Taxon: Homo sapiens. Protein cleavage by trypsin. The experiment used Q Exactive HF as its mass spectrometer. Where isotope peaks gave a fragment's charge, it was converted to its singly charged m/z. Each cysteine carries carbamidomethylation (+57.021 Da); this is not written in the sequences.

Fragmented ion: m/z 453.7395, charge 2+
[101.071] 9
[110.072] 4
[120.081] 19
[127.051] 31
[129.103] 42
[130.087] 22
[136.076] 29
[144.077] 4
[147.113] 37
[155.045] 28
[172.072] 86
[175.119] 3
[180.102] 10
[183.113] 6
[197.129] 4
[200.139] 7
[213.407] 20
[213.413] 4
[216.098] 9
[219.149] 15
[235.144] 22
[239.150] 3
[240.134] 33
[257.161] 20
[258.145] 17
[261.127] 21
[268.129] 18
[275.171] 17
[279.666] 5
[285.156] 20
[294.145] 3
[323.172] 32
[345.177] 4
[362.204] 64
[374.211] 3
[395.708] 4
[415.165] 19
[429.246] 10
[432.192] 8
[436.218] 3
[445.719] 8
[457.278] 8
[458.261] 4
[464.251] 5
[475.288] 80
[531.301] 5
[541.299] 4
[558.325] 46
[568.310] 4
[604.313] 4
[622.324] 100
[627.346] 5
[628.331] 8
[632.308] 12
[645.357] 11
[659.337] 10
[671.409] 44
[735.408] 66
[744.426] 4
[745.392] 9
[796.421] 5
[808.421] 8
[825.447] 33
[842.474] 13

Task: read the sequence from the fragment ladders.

The precursor is at m/z 453.7395, its charge is 2+, and its neutral mass is 905.464 Da.

y series | from C-terminus | start H2O + H+ (19.018):
y1 147.113: +128.095 = K
y2 275.171: +128.058 = Q
y3 362.204: +87.033 = S
y4 475.288: +113.084 = L/I
y5 622.324: +147.036 = M(+15.99)
y6 735.408: +113.084 = L/I
Mass difference, last y ion to MH+: 171.06 = maybe G + N; order not shown

b series, N-terminal residue first, counted from a proton (1.007):
b2 172.072: +171.065 = maybe G + N; order not shown
b3 285.156: +113.084 = L/I
b4 432.192: +147.036 = M(+15.99)
b6 632.308: +200.116 = maybe L/I + S, or T + V; order not shown
Taking water and the last b ion from MH+ leaves 256.15 = maybe K + Q; order not shown

What the steps support is <171.065>LM[+15.9949]LSQK; they leave the rest open. Read L as L or I.

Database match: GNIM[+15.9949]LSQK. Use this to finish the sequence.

- GN: calculated 171.064, observed 171.065
Whole peptide: calculated 905.464 Da, measured 905.464.

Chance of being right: 0.99
Fragment ions: 101.071 is imm Q, 129.103 is y1-H2O, 130.087 is y1-NH3, 144.077 is a2, 147.113 is y1, 155.045 is b2-NH3, 172.072 is b2, 216.098 is int SQ, 257.161 is a3, 258.145 is y2-NH3, 261.127 is int IM[+15.9949], 268.129 is b3-NH3, 275.171 is y2, 285.156 is b3, 345.177 is y3-NH3, 362.204 is y3, 374.211 is int IM[+15.9949]L, 415.165 is b4-NH3, 432.192 is b4, 457.278 is y4-H2O, 458.261 is y4-NH3, 475.288 is y4, 558.325 is y5-CH4SO, 568.310 is b6-CH4SO, 604.313 is y5-H2O, 622.324 is y5, 632.308 is b6, 671.409 is y6-CH4SO, 735.408 is y6